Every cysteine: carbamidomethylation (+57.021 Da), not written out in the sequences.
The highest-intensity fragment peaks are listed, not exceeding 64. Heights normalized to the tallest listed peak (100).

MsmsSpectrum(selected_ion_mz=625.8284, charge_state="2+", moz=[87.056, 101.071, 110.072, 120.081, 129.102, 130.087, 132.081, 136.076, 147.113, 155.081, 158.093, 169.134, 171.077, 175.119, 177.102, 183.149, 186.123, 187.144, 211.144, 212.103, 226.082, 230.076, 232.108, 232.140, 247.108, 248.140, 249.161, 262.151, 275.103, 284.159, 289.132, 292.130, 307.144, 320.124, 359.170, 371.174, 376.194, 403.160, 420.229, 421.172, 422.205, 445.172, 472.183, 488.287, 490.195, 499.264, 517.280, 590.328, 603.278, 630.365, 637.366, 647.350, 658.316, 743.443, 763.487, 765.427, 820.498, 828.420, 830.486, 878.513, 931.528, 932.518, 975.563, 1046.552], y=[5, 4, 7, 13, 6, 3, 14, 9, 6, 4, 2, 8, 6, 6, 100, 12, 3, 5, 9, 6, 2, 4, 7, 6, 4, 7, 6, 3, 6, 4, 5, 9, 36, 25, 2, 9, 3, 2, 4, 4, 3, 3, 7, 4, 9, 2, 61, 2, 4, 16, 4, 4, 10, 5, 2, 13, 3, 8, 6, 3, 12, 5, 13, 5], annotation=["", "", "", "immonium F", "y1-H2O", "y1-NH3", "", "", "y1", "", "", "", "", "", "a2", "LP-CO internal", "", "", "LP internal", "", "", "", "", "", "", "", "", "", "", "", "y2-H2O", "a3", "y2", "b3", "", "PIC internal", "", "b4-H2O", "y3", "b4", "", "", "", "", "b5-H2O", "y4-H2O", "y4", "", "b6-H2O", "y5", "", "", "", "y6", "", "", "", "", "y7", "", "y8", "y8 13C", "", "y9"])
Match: GFDTSILPICK, probability 0.99
Modifications: only the fixed ones | Chemical formula: C56H91N13O17S | Error: +3.7 ppm | Matched intensity: 63% | Measured neutral mass: 1249.642 Da | Residues whose order the peaks leave open: G1-F2

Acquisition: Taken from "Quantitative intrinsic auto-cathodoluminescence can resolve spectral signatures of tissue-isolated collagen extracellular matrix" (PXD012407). The study tests whether label-free auto-cathodoluminescence scanning electron microscopy can distinguish the molecular composition of isolated extracellular matrix gels, using mass spectrometry proteomics as confirmation. Gels analysed include bovine collagen, rat-tail collagen laminated with human fibrin, and rat collagen gels remodelled by primary human smooth muscle cells for 2 or 4 weeks and then decellularized. Instrument for these spectra: Q Exactive.